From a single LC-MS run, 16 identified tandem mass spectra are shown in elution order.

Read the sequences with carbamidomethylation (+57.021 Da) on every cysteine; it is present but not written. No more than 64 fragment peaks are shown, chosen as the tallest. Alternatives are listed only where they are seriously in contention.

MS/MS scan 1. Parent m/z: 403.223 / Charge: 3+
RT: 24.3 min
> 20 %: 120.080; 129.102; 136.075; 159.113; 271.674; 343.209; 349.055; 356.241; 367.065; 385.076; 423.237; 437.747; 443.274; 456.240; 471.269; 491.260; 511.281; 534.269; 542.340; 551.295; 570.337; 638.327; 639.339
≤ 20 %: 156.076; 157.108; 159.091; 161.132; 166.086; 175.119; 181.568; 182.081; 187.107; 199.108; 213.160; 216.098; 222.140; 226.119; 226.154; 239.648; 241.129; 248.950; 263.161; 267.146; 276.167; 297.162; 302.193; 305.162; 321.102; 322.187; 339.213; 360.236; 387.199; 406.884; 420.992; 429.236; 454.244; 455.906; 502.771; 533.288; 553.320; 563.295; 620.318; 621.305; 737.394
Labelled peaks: 166.086: y1 +F | 322.187: y2 +R | 423.237: y3 +T | 551.295: y4 +Q | 638.327: y5 +S | 737.394: y6 +V | 511.281: y8++ +RQ | 187.107: b2 +SV | 343.209: b3 +R | 471.269: b4 +Q | 570.337: b5 +V | 305.162: y2-NH3 | 533.288: y4-H2O | 534.269: y4-NH3 | 267.146: y4-H2O++ | 620.318: y5-H2O | 621.305: y5-NH3 | 502.771: y8-NH3++ | 454.244: b4-NH3 | 159.113: a2 | 443.274: a4 | 542.340: a5 | 216.098: int(SQ) | 120.080: imm. F
Ranked matches:
- SVRQVSQTRF (0.99)

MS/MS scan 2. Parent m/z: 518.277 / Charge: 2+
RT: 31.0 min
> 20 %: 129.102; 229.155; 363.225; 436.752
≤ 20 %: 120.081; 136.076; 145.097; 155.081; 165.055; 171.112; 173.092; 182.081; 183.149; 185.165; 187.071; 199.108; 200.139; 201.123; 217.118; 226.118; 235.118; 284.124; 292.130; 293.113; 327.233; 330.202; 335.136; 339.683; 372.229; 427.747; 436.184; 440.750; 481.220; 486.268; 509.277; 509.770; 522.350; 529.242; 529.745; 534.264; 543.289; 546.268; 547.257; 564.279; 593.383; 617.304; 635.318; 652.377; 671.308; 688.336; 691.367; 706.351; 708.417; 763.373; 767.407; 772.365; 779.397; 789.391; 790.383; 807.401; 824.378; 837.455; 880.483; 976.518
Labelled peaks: 229.155: y2 +PL | 330.202: y3 +T | 173.092: b2 +AT | 486.268: b5 +AKN | 543.289: b6 +G | 706.351: b7 +Y | 807.401: b8 +T | 155.081: b2-H2O | 226.118: b3-H2O | 688.336: b7-H2O | 789.391: b8-H2O | 145.097: a2 | 509.277: precursor-H2O++ | 335.136: int(NGY) | 436.184: int(NGYT) | 136.076: imm. Y
Ranked matches:
- ATAKNGYTPL (0.98)

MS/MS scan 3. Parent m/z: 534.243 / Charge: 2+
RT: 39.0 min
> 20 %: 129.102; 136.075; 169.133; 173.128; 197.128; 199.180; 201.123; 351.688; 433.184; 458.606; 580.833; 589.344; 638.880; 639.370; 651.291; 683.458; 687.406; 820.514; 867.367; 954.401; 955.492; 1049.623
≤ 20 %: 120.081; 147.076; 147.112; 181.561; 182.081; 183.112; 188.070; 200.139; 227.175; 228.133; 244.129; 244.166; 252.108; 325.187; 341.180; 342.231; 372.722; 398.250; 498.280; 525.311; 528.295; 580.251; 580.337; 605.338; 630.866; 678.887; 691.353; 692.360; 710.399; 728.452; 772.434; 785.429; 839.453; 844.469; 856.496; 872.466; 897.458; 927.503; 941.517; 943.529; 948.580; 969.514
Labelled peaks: 182.081: y1 +Y | 433.184: y3 +HN | 580.251: y4 +F | 651.291: y5 +A | 867.367: y7 +SE | 954.401: y8 +S | 201.123: b2 +LS | 183.112: b2-H2O | 173.128: a2 | 120.081: imm. F | 136.075: imm. Y
Ranked matches:
- LSSEAFHNY (0.95)

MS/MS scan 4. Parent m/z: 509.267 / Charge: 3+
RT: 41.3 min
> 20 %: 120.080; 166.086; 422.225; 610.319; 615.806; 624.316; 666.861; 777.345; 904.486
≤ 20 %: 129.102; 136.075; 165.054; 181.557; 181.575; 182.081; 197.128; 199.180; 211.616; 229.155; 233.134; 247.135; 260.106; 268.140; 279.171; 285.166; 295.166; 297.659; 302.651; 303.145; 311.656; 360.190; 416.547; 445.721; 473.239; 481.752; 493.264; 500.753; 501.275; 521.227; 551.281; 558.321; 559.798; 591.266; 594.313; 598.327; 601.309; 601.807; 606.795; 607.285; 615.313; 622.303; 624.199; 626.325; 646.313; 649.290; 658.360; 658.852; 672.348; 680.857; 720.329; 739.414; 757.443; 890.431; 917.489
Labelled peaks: 166.086: y1 +F | 279.171: y2 +L | 904.486: y8 | 285.166: b2 +QR | 422.225: b3 +H | 211.616: b3++ | 493.264: b4 +A | 247.135: b4++ | 622.303: b5 +E | 311.656: b5++ | 481.752: b8++ +PSR | 559.798: b10++ +VG | 624.316: b11++ +E | 680.857: b12++ +L | 268.140: b2-NH3 | 302.651: b5-H2O++ | 303.145: b5-NH3++ | 473.239: b8-NH3++ | 551.281: b10-NH3++ | 615.313: b11-H2O++ | 615.806: b11-NH3++ | 672.348: b12-NH3++ | 594.313: a5 | 626.325: int(PSRVGE) | 120.080: imm. F
Ranked matches:
- QRHAEPSRVGELF (0.99)

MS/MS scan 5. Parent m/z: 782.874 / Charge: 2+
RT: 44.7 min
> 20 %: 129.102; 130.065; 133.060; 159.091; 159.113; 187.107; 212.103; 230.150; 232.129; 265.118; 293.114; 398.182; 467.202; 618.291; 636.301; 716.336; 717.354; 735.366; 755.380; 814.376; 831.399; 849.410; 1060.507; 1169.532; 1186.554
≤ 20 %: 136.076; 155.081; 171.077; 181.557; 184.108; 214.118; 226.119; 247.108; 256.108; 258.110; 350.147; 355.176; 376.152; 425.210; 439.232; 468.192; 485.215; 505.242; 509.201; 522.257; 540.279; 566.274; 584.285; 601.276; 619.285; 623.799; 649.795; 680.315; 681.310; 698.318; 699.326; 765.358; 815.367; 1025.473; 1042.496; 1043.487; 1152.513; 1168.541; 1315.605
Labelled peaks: 133.060: y1 +N | 232.129: y2 +V | 505.242: y4 +WS | 619.285: y5 +N | 716.336: y6 +P | 1043.487: y9 +NVN | 293.114: b2 +EY | 522.257: b4 +TK | 636.301: b5 +N | 735.366: b6 +V | 849.410: b7 +N | 425.210: b7++ | 1060.507: b9 +PN | 623.799: b10++ +W | 214.118: y2-H2O | 601.276: y5-H2O | 698.318: y6-H2O | 1025.473: y9-H2O | 376.152: b3-H2O | 618.291: b5-H2O | 717.354: b6-H2O | 831.399: b7-H2O | 1042.496: b9-H2O | 1315.605: b11-H2O | 265.118: a2 | 159.113: int(SV-CO) | 184.108: int(NP-CO) | 187.107: int(SV) | 212.103: int(NP) | 230.150: int(TK) | 398.182: int(PNW) | 485.215: int(PNWS) | 584.285: int(PNWSV) | 136.076: imm. Y | 159.091: imm. W
Ranked matches:
- EYTKNVNPNWSVN (0.99)

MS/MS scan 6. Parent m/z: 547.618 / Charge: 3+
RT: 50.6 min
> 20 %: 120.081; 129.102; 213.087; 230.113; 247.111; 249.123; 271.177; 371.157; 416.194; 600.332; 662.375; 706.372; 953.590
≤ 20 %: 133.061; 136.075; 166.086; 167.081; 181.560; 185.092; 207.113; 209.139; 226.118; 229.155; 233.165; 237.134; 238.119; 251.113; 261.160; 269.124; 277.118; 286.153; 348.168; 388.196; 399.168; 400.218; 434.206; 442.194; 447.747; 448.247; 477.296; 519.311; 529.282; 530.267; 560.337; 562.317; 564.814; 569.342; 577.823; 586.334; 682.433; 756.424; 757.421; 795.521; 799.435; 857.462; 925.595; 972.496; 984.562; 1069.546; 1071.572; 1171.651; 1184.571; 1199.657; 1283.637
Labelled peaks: 133.061: y1 +N | 230.113: y2 +P | 442.194: y4 +PD | 984.562: b8 | 564.814: b10++ +SG | 1199.657: b11 +A | 600.332: b11++ | 706.372: b13++ +PD | 213.087: y2-NH3 | 226.118: int(GAP) | 120.081: imm. F
Ranked matches:
- KVDIRFPQSGAPDPN (0.90)

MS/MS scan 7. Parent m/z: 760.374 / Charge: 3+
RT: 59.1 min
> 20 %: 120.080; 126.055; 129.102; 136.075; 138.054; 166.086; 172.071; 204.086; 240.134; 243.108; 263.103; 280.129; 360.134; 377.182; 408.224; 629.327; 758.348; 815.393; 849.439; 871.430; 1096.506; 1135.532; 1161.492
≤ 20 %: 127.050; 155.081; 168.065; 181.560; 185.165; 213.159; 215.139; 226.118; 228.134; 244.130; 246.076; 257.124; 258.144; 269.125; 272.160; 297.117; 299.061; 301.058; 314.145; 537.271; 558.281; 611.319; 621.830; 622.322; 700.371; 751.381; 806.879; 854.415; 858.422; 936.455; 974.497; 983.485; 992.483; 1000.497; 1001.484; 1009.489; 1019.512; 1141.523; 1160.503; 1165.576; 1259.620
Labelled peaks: 166.086: y1 +F | 280.129: y2 +N | 408.224: y3 +K | 537.271: y4 +E | 849.439: y7 +AQI | 1009.489: y8 +C | 1165.576: y10 +GV | 983.485: y17++ | 172.071: b2 +GN | 243.108: b3 +A | 314.145: b4 +A | 758.348: b8 | 871.430: b9 +I | 815.393: b16++ | 936.455: b18++ +IE | 1000.497: b19++ +K | 263.103: y2-NH3 | 974.497: y17-H2O++ | 297.117: b4-NH3 | 854.415: b9-NH3 | 806.879: b16-NH3++ | 257.124: int(NAA) | 360.134: int(CAQ) | 120.080: imm. F
Ranked matches:
- GNAASDKNIKDGVCAQIEKNF (0.99)

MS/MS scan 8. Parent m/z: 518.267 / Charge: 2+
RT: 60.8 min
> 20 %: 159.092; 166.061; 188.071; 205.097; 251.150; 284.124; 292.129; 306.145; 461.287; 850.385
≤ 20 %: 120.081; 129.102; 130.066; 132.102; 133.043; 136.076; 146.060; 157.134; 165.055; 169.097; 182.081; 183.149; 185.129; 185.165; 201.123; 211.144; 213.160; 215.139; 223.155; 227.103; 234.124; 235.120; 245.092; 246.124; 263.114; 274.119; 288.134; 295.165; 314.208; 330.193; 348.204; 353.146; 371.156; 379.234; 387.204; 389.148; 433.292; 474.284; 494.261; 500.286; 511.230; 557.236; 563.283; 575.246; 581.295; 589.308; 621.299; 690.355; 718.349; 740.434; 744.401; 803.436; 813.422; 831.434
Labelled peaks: 205.097: y1 +W | 292.129: y2 +S | 575.246: y5 +PAD | 251.150: b2 +IH | 348.204: b3 +P | 461.287: b4 +I | 744.401: b7 +PAD | 831.434: b8 +S | 274.119: y2-H2O | 389.148: y3-H2O | 557.236: y5-H2O | 330.193: b3-H2O | 813.422: b8-H2O | 223.155: a2 | 433.292: a4 | 803.436: a8 | 284.124: int(PAD) | 371.156: int(PADS) | 379.234: int(PIPA) | 494.261: int(PIPAD) | 581.295: int(PIPADS) | 159.092: imm. W
Ranked matches:
- IHPIPADSW (0.99)

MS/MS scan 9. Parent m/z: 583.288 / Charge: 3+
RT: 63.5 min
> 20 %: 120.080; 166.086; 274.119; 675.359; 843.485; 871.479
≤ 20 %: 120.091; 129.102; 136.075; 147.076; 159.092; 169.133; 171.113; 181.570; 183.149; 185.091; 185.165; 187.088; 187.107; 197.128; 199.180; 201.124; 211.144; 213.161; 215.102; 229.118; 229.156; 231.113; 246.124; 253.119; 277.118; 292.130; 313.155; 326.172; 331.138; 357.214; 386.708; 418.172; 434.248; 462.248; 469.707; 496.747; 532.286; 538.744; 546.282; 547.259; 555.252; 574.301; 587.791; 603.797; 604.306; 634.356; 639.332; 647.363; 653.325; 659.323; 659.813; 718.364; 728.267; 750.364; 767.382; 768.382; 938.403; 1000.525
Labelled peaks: 166.086: y1 +F | 313.155: y2 +F | 211.144: b2 +IP | 462.248: b4 +NH | 750.364: b7 +SNS | 496.747: b9++ +KN | 546.282: b10++ +V | 603.797: b11++ +D | 653.325: b12++ +V | 183.149: a2 | 434.248: a4 | 120.080: imm. F
Ranked matches:
- IPNHSNSKNVDVEFF as its M+1 isotope (0.99)

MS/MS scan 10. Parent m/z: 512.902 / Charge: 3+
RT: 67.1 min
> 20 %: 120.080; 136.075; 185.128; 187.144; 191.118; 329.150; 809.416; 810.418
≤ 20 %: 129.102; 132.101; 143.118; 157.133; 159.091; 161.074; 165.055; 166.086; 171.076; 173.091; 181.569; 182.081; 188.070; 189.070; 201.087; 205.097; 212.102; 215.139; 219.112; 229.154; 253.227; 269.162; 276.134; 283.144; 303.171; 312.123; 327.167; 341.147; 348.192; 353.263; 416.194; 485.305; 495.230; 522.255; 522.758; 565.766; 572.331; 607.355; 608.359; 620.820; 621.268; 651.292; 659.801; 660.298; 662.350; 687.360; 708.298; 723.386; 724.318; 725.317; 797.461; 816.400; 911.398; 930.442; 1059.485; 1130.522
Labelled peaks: 132.101: y1 +L | 269.162: y2 +H | 572.331: y4 +FR | 687.360: y5 +D | 816.400: y6 +E | 930.442: y7 +N | 1059.485: y8 +E | 1130.522: y9 +A | 565.766: y9++ | 659.801: y11++ +GM | 219.112: b2 +AF | 276.134: b3 +G | 724.318: y12-H2O++ | 191.118: a2 | 120.080: imm. F | 660.298: y11++ 13C
Ranked matches:
- AFGMAENEDFRHL (0.99)

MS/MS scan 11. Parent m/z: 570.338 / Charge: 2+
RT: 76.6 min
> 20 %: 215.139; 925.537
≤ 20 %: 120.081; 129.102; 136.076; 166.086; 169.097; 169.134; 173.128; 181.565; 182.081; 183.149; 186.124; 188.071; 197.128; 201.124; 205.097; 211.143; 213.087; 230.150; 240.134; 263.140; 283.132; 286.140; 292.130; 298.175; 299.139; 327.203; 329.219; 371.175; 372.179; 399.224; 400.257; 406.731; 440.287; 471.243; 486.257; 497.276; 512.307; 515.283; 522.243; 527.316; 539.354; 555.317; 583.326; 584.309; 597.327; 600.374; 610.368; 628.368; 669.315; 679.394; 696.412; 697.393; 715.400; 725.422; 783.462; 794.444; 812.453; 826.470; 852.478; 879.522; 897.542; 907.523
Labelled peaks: 215.139: y2 +PV | 512.307: y5 +SPI | 230.150: b2 +TK | 329.219: b3 +V | 400.257: b4 +A | 515.283: b5 +D | 628.368: b6 +L | 715.400: b7 +S | 812.453: b8 +P | 406.731: b8++ | 925.537: b9 +I | 197.128: y2-H2O | 497.276: b5-H2O | 697.393: b7-H2O | 794.444: b8-H2O | 907.523: b9-H2O | 600.374: a6 | 897.542: a9 | 173.128: int(LS-CO) | 183.149: int(PI-CO) | 201.124: int(LS) | 211.143: int(PI) | 286.140: int(VAD) | 298.175: int(LSP) | 399.224: int(VADL)
Ranked matches:
- TKVADLSPIPV (0.99)

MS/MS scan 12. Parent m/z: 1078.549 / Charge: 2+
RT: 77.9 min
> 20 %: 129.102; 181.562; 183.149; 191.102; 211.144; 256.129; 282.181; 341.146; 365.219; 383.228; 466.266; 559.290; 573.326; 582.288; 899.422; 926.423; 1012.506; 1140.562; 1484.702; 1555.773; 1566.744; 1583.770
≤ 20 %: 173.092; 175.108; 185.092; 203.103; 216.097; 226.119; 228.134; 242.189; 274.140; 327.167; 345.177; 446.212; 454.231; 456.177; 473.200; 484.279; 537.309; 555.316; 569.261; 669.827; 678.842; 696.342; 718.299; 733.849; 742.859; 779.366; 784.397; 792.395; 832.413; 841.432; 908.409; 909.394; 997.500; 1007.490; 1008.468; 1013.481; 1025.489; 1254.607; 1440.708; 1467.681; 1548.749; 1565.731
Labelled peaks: 191.102: y2 +TA | 573.326: y6 | 242.189: b2 +LK | 559.290: b5 +AMD | 784.397: b7 +PQ | 899.422: b8 +D | 1012.506: b9 +L | 1140.562: b10 +Q | 1254.607: b11 +N | 1484.702: b13 +TE | 742.859: b13++ | 1583.770: b14 +V | 792.395: b14++ | 173.092: y2-H2O | 274.140: y3-H2O | 345.177: y4-H2O | 555.316: y6-H2O | 1013.481: y19-NH3++ | 669.827: b12-NH3++ | 1467.681: b13-NH3 | 733.849: b13-H2O++ | 1566.744: b14-NH3 | 832.413: b15-NH3++ | 1555.773: a14 | 175.108: int(TT-CO) | 183.149: int(PI-CO) | 185.092: int(TT-H2O) | 203.103: int(TT) | 211.144: int(PI) | 216.097: int(NT) | 226.119: int(PQ) | 282.181: int(PIA) | 341.146: int(DPQ) | 383.228: int(PIAT) | 454.231: int(PQDL) | 473.200: int(QNTE) | 484.279: int(PIATT) | 582.288: int(PQDLQ)
Ranked matches:
- LKAMDPQDLQNTEVPIATTA (0.99)

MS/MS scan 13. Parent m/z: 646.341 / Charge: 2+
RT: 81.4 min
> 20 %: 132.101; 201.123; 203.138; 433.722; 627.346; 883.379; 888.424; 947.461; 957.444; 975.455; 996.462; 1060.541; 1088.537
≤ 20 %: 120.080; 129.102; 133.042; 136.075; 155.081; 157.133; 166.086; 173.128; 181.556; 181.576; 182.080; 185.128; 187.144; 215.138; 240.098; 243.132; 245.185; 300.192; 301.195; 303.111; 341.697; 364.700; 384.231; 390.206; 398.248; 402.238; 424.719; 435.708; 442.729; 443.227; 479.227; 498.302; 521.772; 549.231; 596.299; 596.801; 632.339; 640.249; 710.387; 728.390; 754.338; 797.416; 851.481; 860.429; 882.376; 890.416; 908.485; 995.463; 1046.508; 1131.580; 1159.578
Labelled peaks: 132.101: y1 +L | 203.138: y2 +A | 498.302: b4 | 627.346: b5 +E | 728.390: b6 +T | 364.700: b6++ | 888.424: b7 +C | 975.455: b8 +S | 1088.537: b9 +I | 1159.578: b10 +A | 185.128: y2-H2O | 710.387: b6-H2O | 435.708: b7-H2O++ | 957.444: b8-H2O | 479.227: b8-H2O++ | 860.429: a7 | 947.461: a8 | 1060.541: a9 | 1131.580: a10 | 173.128: int(SI-CO) | 201.123: int(SI) | 215.138: int(LE-CO) | 243.132: int(LE) | 133.042: imm. C(cam)
Ranked matches:
- DRLLETCSIAL as its M+1 isotope (0.99)

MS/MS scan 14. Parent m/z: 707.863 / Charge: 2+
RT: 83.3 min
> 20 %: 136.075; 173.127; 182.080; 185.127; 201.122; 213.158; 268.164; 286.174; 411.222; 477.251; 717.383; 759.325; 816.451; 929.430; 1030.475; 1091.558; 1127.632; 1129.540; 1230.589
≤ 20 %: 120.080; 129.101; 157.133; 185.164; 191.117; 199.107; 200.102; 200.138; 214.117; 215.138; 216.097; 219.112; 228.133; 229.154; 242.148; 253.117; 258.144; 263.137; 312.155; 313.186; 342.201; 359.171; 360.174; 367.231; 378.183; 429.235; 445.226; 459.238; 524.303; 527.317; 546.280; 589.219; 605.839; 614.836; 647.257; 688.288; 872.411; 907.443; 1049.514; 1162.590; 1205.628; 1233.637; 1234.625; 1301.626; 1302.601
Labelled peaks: 182.080: y1 +Y | 253.117: y2 +A | 589.219: y6 | 688.288: y7 +V | 759.325: y8 +A | 872.411: y9 +I | 929.430: y10 +G | 1030.475: y11 +T | 1129.540: y12 +V | 1230.589: y13 +T | 1301.626: y14 +A | 185.127: b2 +LA | 286.174: b3 +T | 1091.558: b12 | 1162.590: b13 +A | 1233.637: b14 +A | 268.164: b3-H2O | 367.231: b4-H2O | 157.133: a2 | 173.127: int(TV-CO) | 201.122: int(TV) | 228.133: int(AVG) | 242.148: int(GIA) | 258.144: int(VTG) | 136.075: imm. Y
Ranked matches:
- LATVTGIAVGADAAY and a sodium ion in place of a proton (+21.982 Da), position not fixed by the fragments (0.90)

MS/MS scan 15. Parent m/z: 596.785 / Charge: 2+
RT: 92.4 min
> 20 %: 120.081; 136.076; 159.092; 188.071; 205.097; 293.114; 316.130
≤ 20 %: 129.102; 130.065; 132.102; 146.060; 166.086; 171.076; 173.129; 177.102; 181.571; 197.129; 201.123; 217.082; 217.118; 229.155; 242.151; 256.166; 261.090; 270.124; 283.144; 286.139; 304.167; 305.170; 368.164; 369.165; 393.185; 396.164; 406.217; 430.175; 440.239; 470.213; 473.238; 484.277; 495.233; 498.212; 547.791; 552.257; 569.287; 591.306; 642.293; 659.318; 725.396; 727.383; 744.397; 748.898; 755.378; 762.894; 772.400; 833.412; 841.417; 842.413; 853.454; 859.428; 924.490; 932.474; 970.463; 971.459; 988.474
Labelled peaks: 205.097: y1 +W | 473.238: b4 | 659.318: b5 +W | 772.400: b6 +L | 859.428: b7 +S | 988.474: b8 +E | 316.130: y2-H2O | 642.293: b5-NH3 | 755.378: b6-NH3 | 841.417: b7-H2O | 842.413: b7-NH3 | 970.463: b8-H2O | 971.459: b8-NH3 | 430.175: int(ENW) | 159.092: imm. W
Ranked matches:
- KTENWLSEW (0.99)

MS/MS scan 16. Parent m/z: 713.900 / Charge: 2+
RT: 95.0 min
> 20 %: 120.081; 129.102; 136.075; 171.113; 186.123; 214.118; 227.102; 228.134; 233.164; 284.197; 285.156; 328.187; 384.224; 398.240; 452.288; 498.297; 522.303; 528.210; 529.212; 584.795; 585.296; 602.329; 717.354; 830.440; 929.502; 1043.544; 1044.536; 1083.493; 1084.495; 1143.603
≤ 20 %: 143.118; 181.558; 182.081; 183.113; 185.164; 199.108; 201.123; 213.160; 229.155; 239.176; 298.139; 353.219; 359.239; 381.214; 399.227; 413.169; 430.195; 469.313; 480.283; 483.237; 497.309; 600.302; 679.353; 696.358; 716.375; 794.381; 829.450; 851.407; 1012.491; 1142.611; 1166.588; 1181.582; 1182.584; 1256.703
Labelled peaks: 359.239: y3 +RAL | 602.329: y5 +QN[+0.9840] | 717.354: y6 +D | 830.440: y7 +I | 929.502: y8 +V | 1044.536: y9 +D | 1143.603: y10 +V | 1256.703: y11 +I | 171.113: b2 +VA | 284.197: b3 +I | 498.297: b5 +VD | 585.296: y5-NH3 | 480.283: b5-H2O | 143.118: a2 | 328.187: int(IVD) | 399.227: int(AIVD)
Ranked matches:
- VAIVDVIDQN[+0.9840]RAL (0.90)
- VAIVDVIDQ[+0.9840]NRAL (0.10)
The fragments leave the site open.

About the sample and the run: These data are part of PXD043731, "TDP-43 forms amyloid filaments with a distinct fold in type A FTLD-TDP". Sample from Homo sapiens. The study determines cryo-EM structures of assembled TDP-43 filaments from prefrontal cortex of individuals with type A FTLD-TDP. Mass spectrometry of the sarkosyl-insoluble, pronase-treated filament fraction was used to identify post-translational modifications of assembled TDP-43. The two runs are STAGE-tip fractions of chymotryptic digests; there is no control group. Sarkosyl-insoluble, pronase-treated TDP-43 filaments dissolved in HFIP, reduced, alkylated, chymotrypsin-digested, STAGE-tip fractionated; nanoLC C18 (HSS T3) on Orbitrap Eclipse, DDA HCD MS2. Peptides were generated by digestion with chymotrypsin. MS instrument: Orbitrap Eclipse | fragmentation: HCD.